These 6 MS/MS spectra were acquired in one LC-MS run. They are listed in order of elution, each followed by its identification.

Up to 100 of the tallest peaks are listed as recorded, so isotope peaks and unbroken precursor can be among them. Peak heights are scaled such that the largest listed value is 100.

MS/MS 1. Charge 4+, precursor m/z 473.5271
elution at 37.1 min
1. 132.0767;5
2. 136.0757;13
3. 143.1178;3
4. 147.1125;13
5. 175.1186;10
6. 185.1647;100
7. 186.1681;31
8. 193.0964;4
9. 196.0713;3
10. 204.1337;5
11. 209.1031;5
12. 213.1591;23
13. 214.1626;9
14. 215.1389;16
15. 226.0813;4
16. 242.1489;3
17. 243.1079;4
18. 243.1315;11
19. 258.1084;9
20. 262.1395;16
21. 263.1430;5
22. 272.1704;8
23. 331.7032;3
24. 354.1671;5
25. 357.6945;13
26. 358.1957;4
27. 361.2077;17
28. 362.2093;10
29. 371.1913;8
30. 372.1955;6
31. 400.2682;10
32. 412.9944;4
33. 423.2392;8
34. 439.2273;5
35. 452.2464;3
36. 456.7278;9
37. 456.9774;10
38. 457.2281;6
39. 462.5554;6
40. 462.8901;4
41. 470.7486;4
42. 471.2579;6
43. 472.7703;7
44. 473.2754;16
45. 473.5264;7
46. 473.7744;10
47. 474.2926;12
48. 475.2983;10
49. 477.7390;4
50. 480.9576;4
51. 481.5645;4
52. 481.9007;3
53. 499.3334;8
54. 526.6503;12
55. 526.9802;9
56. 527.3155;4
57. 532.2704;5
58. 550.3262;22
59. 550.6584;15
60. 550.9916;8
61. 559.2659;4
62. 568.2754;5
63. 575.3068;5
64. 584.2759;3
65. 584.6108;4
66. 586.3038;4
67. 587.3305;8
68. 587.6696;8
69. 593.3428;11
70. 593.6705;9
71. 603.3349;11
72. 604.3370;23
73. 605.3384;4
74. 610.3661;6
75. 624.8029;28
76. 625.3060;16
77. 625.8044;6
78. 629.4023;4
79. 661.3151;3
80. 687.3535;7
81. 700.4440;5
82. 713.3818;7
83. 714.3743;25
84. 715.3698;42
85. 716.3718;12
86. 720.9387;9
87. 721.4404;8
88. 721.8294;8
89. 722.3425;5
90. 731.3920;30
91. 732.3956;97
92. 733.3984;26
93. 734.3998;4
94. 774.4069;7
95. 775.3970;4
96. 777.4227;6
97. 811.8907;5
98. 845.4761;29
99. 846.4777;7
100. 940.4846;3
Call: LEAHIRVPSSTAGRVIGK
Assignment confidence: 0.90
PTMs: none; Intensity explained: 17%; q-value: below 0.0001; From protein: Insulin-like growth factor 2 mRNA-binding protein 2 (Igf2bp2, Q5SF07)
Ions assigned:
550.33	y16³⁺
215.14	a2
550.66	y16³⁺ 13C
147.11	y1
526.65	y15³⁺
593.34	y17³⁺
243.13	b2
473.77	parent⁴⁺ 13C
526.98	y15³⁺ 13C
720.94	y14²⁺
721.44	y14²⁺ 13C
587.33	b11-H2O²⁺
550.99	y16³⁺ 13C2
473.53	parent⁴⁺
700.44	y7
204.13	y2
412.99	y16⁴⁺
480.96	y14³⁺
629.40	y6
527.32	y15³⁺ 13C2
Another precursor seems to contribute: VIQEIVDK/2 at m/z 472.28, with b2 213.16, y2 262.14, y3 361.21, y4 474.29, y5 603.33, y6 731.39

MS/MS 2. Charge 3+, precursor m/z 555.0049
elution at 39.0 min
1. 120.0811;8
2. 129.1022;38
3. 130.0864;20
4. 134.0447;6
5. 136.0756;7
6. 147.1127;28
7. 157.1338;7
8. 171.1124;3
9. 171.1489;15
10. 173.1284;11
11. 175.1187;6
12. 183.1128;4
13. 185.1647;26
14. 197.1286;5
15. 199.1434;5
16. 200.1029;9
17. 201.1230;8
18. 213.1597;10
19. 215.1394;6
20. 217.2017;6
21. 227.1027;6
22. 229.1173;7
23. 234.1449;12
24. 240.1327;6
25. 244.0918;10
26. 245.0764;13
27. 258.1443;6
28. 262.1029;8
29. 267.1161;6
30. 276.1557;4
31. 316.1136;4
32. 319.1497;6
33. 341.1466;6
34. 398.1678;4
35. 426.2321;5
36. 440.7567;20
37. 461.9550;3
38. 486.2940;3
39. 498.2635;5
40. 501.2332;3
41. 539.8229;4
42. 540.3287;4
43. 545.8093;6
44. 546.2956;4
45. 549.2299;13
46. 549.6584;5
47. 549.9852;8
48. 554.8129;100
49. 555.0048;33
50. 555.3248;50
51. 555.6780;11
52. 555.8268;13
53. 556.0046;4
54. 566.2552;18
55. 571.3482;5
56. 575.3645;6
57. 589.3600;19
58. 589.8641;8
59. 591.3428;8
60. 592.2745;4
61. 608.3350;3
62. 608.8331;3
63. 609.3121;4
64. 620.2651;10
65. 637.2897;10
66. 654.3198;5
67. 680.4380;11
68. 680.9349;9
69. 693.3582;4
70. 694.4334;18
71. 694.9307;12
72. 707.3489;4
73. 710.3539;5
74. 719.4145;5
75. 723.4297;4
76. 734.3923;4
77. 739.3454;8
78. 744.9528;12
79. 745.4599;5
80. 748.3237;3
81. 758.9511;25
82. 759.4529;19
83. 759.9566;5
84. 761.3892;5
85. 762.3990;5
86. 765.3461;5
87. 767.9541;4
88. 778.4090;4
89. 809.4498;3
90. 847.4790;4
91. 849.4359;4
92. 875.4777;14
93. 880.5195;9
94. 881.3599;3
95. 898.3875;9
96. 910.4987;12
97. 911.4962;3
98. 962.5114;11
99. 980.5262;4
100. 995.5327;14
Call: TVGIRRQPGLVPLEK
Assignment confidence: 0.90
PTMs: none; Intensity explained: 29%; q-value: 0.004; From protein: Nuclear pore complex protein Nup98-Nup96 (Nup98, Q6PFD9)
Ions assigned:
129.10	y1-H2O
555.00	parent³⁺
147.11	y1
758.95	b14²⁺
130.09	y1-NH3
589.36	b11²⁺
759.45	b14²⁺ 13C
694.43	b13²⁺
694.93	b13²⁺ 13C
680.44	y6-H2O
173.13	a2
589.86	b11²⁺ 13C
201.12	b2
258.14	b3
240.13	b3-H2O
759.96	b14²⁺ 13C2
276.16	y2
723.43	y13-NH3²⁺
183.11	b2-H2O
539.82	b10²⁺
540.33	b10²⁺ 13C
486.29	y4

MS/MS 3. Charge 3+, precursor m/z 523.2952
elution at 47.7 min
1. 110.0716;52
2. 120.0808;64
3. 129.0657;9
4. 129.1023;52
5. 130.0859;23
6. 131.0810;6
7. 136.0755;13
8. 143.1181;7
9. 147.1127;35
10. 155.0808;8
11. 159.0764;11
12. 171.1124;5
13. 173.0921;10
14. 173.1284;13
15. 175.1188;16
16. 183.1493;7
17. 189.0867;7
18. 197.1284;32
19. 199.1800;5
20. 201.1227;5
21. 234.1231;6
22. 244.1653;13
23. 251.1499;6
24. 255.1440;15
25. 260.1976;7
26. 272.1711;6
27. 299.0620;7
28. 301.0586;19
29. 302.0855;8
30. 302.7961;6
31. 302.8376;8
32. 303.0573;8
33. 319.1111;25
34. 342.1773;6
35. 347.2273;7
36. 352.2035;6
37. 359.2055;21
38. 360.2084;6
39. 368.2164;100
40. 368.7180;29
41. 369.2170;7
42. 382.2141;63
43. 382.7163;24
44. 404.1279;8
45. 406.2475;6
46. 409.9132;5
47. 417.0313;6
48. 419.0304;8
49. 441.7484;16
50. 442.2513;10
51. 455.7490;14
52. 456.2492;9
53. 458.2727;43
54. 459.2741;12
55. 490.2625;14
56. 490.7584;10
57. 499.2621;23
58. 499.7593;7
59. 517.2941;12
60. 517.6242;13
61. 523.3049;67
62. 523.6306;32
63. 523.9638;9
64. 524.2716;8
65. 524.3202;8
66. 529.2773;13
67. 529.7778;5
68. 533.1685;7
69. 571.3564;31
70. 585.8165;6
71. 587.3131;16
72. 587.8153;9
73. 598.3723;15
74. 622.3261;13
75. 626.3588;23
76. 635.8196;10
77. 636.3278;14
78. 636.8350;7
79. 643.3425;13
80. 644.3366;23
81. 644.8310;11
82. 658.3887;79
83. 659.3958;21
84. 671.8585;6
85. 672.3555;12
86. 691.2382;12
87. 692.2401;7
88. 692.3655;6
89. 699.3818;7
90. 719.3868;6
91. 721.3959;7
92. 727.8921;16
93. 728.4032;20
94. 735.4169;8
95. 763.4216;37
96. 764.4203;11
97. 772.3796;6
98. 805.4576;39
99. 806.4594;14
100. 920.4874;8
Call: IGERGIHFSIVSPR
Assignment confidence: 0.99
PTMs: none; Intensity explained: 45%; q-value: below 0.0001; From protein: Mediator of RNA polymerase II transcription subunit 25 (Med25, Q8VCB2)
Ions assigned:
658.39	y6
120.08	imm F
382.21	b7²⁺
110.07	imm H
458.27	y4
805.46	y7
763.42	b7
571.36	y5
382.72	b7²⁺ 13C
626.36	b6
499.26	b9²⁺
659.40	y6 13C
359.21	y3
175.12	y1
727.89	y13²⁺
255.14	y2-NH3
455.75	b8²⁺
490.26	b9-H2O²⁺
806.46	y7 13C
517.62	parent-NH3³⁺
173.13	int SI-CO
517.29	parent-H2O³⁺
459.27	y4 13C
764.42	b7 13C
456.25	b8²⁺ 13C
699.38	y12²⁺
499.76	b9²⁺ 13C
143.12	a2
342.18	y3-NH3
360.21	y3 13C
251.15	int IH
272.17	y2
719.39	y13-NH3²⁺
201.12	int SI
171.11	b2

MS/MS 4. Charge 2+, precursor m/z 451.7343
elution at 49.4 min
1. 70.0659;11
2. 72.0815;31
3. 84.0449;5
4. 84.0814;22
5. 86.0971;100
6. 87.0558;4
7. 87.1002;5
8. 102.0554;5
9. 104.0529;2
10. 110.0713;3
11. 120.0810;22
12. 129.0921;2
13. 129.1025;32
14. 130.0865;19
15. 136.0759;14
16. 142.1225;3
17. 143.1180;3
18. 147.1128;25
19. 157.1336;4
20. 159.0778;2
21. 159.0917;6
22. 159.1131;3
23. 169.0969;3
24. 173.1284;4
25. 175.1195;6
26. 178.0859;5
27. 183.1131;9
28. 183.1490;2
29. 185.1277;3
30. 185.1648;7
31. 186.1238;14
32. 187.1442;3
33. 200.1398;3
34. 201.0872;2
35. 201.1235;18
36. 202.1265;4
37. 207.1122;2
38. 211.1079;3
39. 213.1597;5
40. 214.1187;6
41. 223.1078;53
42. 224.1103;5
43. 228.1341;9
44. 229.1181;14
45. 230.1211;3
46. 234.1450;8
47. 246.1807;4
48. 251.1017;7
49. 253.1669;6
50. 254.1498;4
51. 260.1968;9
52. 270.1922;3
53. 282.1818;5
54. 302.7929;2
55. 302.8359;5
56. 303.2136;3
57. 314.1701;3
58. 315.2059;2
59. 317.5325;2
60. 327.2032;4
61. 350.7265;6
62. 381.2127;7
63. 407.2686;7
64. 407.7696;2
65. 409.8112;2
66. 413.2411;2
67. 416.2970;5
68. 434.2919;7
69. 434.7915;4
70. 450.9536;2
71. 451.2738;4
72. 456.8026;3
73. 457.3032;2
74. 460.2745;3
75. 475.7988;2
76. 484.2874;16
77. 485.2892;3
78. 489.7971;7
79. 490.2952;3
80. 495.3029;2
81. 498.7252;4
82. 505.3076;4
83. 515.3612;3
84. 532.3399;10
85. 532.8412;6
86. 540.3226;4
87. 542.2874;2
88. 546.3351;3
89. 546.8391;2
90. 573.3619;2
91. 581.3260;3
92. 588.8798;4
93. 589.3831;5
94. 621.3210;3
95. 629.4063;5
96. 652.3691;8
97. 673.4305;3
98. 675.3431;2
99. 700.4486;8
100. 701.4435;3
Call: SYASLFSK
Assignment confidence: 0.99
PTMs: none; Intensity explained: 44%; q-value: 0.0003; From protein: SUMO-activating enzyme subunit 2 (Uba2, Q9Z1F9)
Ions assigned:
86.10	imm L/I
223.11	a2
129.10	y1-H2O
147.11	y1
84.08	imm K-NH3
120.08	imm F
130.09	y1-NH3
136.08	imm Y
652.37	y6
234.15	y2
381.21	y3
251.10	b2
224.11	a2 13C
87.10	imm L/I 13C
581.33	y5

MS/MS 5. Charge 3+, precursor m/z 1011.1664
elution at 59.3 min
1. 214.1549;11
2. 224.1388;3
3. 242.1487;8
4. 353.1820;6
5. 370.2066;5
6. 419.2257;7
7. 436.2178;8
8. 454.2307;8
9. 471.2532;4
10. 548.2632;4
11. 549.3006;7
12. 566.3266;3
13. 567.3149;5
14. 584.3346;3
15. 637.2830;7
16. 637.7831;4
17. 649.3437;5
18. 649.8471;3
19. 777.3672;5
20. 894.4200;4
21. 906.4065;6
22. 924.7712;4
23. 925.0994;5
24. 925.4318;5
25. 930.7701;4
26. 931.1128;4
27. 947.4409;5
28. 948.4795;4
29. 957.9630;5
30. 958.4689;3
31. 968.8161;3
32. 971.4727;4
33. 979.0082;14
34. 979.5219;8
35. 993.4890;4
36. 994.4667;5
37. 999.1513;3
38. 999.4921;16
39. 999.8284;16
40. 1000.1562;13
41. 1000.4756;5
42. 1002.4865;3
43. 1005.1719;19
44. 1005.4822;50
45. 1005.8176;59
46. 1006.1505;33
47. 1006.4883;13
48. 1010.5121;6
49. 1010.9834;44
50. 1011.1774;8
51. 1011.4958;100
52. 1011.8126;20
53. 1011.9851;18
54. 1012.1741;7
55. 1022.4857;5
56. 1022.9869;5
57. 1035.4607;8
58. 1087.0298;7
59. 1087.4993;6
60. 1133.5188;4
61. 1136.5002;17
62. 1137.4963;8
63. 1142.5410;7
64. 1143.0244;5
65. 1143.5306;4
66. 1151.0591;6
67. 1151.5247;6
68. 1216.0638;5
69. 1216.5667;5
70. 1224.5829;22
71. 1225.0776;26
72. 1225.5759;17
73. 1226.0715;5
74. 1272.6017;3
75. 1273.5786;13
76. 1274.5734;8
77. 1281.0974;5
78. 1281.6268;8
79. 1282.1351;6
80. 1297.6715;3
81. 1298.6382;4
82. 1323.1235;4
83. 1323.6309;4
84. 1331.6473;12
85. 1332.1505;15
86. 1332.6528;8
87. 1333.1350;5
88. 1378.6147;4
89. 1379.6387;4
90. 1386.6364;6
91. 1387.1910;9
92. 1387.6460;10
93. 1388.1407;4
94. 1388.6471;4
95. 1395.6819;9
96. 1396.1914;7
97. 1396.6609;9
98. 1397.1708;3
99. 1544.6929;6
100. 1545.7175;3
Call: QLQTLFQEEKELGTLHTEETQEGSQK
Assignment confidence: 0.99
PTMs: none; Intensity explained: 54%; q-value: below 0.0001; From protein: UDP-glucose:glycoprotein glucosyltransferase 1 (Uggt1, Q6P5E4)
Ions assigned:
1005.82	parent-NH3³⁺ 13C
1005.48	parent-NH3³⁺
1006.15	parent-NH3³⁺ 13C2
1225.08	y21²⁺ 13C
1224.58	y21²⁺
1005.17	parent-H2O³⁺
1136.50	y10
1225.58	y21²⁺ 13C2
1332.15	y23²⁺ 13C
1273.58	y11
1006.49	parent-NH3³⁺ 13C3
1331.65	y23²⁺
214.15	a2
1395.68	y24²⁺
454.23	b4-NH3
1274.57	y11 13C
1332.65	y23²⁺ 13C2
1137.50	y10 13C
242.15	b2
1035.46	y9
1142.54	y20-NH3²⁺
1396.19	y24²⁺ 13C
637.28	y11²⁺
1087.03	y19²⁺
419.23	y4
353.18	b3-NH3
1151.06	y20²⁺
906.41	y8
1386.64	y12
1544.69	y14
777.37	y7
567.31	b5-NH3
957.96	y17²⁺
1216.06	y21-NH3²⁺
1022.49	y18²⁺
370.21	b3
1281.10	y22²⁺
1022.99	y18²⁺ 13C
1216.57	y21-NH3²⁺ 13C
1226.07	y21²⁺ 13C3
1323.12	y23-NH3²⁺
1323.63	y23-NH3²⁺ 13C
1298.64	b22-NH3²⁺
637.78	y11²⁺ 13C
948.48	b16²⁺
471.25	b4
548.26	y5
971.47	b8-NH3
584.33	b5
958.47	y17²⁺ 13C
224.14	b2-H2O
566.33	b5-H2O
1272.60	y22-NH3²⁺

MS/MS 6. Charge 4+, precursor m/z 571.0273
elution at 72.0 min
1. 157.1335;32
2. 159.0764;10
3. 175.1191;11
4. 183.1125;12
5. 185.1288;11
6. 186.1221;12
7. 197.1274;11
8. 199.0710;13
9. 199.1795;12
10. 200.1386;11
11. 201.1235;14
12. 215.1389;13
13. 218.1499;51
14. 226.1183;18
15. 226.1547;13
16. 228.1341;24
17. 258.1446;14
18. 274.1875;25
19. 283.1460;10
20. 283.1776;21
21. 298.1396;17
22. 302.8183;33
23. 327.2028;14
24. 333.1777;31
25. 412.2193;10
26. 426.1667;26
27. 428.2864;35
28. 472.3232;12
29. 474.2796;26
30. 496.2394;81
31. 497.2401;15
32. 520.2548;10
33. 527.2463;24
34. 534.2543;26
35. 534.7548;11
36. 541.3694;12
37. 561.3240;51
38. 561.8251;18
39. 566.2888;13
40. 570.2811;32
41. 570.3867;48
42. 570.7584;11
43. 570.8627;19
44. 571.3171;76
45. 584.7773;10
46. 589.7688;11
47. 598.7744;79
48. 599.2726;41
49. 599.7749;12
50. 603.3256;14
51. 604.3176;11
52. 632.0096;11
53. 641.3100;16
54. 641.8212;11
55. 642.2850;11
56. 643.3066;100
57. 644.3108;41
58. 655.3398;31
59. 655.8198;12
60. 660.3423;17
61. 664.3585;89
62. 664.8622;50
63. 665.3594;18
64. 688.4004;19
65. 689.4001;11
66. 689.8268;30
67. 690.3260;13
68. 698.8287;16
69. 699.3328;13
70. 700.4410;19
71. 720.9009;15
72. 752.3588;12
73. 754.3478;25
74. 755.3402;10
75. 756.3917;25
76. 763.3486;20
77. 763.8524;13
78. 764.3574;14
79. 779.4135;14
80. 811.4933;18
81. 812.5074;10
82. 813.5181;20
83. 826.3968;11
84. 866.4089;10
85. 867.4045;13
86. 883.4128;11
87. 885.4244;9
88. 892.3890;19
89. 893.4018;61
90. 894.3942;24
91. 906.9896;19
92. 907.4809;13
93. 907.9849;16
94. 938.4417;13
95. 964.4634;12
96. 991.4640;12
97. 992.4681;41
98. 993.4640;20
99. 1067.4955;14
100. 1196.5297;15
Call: DSIEKEHVEEISELFYDAK
Assignment confidence: 0.99
PTMs: none; Intensity explained: 35%; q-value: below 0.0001; From protein: RuvB-like 1 (Ruvbl1, P60122)
Ions assigned:
643.31	y5
496.24	y4
598.77	b10²⁺
218.15	y2
599.27	b10²⁺ 13C
644.31	y5 13C
333.18	y3
689.83	b12-H2O²⁺
426.17	int FYD
534.25	b9²⁺
756.39	y6
754.35	b13-H2O²⁺
763.35	b13²⁺
298.14	b3-H2O
698.83	b12²⁺
497.24	y4 13C
1196.53	b10
764.36	b13²⁺ 13C2
201.12	y2-NH3
1067.50	b9
763.85	b13²⁺ 13C
690.33	b12-H2O²⁺ 13C
938.44	b8
699.33	b12²⁺ 13C
599.77	b10²⁺ 13C2
589.77	b10-H2O²⁺
200.14	y2-H2O
534.75	b9²⁺ 13C
885.42	y7

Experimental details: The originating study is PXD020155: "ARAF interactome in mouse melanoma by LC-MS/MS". Sample origin: Mus musculus. The sample: strain: NRAS-mutated mouse melanoma cells; material: cultured melanoma cells; medium: HAM F-12 with 10% fetal bovine serum; extract: anti-ARAF immunoprecipitation, on-bead tryptic digest. The proteins had been digested by trypsin. Instrument: Q Exactive HF-X, HCD.